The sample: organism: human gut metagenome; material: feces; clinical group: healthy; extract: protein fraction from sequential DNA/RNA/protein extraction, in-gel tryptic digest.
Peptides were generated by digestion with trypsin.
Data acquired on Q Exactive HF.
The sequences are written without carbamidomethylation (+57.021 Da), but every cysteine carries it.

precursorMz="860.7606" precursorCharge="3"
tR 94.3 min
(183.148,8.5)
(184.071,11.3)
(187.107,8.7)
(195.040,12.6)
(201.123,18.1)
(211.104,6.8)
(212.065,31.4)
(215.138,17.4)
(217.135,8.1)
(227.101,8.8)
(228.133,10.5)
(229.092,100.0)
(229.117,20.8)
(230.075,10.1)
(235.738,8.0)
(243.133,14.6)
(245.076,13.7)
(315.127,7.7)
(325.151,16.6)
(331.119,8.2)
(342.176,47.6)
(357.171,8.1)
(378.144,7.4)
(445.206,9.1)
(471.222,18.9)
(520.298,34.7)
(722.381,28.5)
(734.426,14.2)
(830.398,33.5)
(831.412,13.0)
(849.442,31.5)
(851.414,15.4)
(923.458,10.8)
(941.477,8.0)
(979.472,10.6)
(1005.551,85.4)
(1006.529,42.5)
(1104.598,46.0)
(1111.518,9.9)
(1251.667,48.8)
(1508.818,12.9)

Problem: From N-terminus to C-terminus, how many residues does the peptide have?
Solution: A total of 23 residues.

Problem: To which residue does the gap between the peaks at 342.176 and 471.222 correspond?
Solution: Gap 129.046: glutamate (E), residue mass 129.043.

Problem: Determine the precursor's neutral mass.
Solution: M = (m/z − 1.00728) × 3 = 2579.260 Da.

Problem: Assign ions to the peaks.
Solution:
520.30 y4
734.43 y6 +TI
849.44 y7 +D
1005.55 y9 +GV
1104.60 y10 +V
1251.67 y11 +F
1508.82 y14 +GSL
941.48 y17²⁺ +DEE
229.09 b2 +NN
342.18 b3 +L
471.22 b4 +E
1111.52 y20-NH3²⁺
212.07 b2-NH3
325.15 b3-NH3
201.12 int. SL
215.14 int. TI
228.13 int. NL
229.12 int. EV
243.13 int. LE
245.08 int. ED

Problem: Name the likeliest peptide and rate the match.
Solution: NNLEVEDEEGSLFVGVDTIHVHK (firm, 99%)

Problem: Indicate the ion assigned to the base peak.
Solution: The ion observed at m/z 229.092 is b2. It represents the first 2 residues (NN), charge 1+.

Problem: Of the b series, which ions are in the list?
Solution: b2, b3 and b4.

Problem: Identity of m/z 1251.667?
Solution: The peak at m/z 1251.667 is assigned to y11, which represents the last 11 residues (FVGVDTIHVHK), charge 1+.

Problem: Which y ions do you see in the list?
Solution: y4, y6, y7, y9, y10, y11, y14 and y17.